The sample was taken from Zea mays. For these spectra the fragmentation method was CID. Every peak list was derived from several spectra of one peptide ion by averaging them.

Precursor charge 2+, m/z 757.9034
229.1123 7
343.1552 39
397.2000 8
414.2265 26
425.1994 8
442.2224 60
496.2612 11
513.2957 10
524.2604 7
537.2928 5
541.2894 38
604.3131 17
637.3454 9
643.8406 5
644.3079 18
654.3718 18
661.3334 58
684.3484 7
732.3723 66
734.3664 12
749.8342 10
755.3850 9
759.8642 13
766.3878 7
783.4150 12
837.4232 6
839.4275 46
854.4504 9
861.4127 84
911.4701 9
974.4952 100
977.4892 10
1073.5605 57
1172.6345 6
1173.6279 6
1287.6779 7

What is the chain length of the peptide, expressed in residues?
14 amino acid residues.

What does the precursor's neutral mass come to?
Taking the proton mass 1.00728 off the m/z and then multiplying by 2 gives 1513.792 Da.

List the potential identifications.
VENVVLEAGGC(cam)VLR
Probability: 99%

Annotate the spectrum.
604.3131 y5 | 661.3334 y6 | 732.3723 y7 | 861.4127 y8 | 974.4952 y9 | 1073.5605 y10 | 1172.6345 y11 | 643.8406 y12++ | 229.1123 b2 | 343.1552 b3 | 442.2224 b4 | 541.2894 b5 | 654.3718 b6 | 783.4150 b7 | 854.4504 b8 | 911.4701 b9 | 644.3079 y6-NH3 | 425.1994 b4-NH3 | 524.2604 b5-NH3 | 637.3454 b6-NH3 | 766.3878 b7-NH3 | 837.4232 b8-NH3 | 414.2265 a4 | 513.2957 a5 | 1173.6279 y11 M+1